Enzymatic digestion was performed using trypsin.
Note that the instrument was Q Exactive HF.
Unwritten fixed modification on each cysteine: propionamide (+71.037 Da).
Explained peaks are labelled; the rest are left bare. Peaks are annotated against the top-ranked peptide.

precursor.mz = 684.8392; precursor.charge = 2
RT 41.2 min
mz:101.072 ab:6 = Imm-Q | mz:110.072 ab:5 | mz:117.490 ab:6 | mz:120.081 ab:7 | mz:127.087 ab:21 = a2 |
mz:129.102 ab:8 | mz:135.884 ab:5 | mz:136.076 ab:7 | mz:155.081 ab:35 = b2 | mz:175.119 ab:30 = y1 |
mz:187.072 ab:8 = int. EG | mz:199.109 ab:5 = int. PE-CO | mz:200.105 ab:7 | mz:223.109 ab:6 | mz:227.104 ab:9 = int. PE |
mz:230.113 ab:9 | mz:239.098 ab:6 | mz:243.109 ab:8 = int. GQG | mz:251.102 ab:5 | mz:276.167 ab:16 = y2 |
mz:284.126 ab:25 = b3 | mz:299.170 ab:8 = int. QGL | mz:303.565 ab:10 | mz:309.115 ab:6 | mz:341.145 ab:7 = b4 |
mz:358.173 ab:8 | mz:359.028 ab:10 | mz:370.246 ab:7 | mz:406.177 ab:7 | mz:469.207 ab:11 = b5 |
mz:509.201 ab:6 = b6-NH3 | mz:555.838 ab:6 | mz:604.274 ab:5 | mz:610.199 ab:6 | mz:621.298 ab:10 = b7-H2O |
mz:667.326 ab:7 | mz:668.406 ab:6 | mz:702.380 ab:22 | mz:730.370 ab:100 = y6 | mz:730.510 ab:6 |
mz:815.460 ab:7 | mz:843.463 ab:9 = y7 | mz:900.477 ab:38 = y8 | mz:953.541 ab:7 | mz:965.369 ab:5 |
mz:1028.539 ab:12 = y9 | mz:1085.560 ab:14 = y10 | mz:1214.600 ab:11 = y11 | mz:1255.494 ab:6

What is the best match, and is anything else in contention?
GPEGQGLPEVETR
Estimated probability: 0.99

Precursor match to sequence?
The error is -3.1 ppm relative to the theoretical m/z of 684.8413.

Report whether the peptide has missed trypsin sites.
None.